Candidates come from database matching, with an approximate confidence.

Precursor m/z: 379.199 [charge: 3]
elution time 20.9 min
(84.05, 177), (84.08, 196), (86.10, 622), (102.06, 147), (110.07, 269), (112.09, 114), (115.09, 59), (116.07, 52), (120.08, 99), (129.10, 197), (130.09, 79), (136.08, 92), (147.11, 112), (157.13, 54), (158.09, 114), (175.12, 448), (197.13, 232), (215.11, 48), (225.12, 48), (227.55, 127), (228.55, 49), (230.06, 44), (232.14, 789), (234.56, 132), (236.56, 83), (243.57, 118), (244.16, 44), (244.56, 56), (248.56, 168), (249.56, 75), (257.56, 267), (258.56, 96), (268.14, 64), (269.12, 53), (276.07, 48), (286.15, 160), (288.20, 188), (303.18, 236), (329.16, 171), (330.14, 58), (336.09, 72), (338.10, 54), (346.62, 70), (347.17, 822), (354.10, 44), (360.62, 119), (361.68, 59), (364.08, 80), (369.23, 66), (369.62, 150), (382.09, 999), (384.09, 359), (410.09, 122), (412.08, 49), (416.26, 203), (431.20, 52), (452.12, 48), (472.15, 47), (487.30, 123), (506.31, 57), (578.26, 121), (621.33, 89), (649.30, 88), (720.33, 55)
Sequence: ERYEAAIQR (prob. 0.99)
Modified residues: none
Matched intensity: 28%
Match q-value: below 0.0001
Protein's organism: Homo sapiens
Observed mass: 1134.575 Da
Residues whose order the peaks leave open: E1-R2, Y3-E4
Ions assigned:
m/z 84.05: Imm-E-H2O
m/z 86.10: Imm-L/I
m/z 102.06: a1
m/z 112.09: Imm-R-NH3
m/z 136.08: Imm-Y
m/z 158.09: y1-NH3
m/z 175.12: y1
m/z 268.14: b2-H2O
m/z 269.12: b2-NH3
m/z 286.15: b2
m/z 303.18: y2
m/z 416.26: y3
m/z 431.20: b3-H2O
m/z 487.30: y4
m/z 578.26: b4
m/z 649.30: b5
m/z 720.33: b6

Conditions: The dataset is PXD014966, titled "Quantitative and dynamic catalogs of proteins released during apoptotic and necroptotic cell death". The biological material was derived from Homo sapiens. Sample details: treatment: vehicle (DMSO); time: 7 h; method: label-free. Proteins were subjected to digestion with trypsin. These are HCD spectra.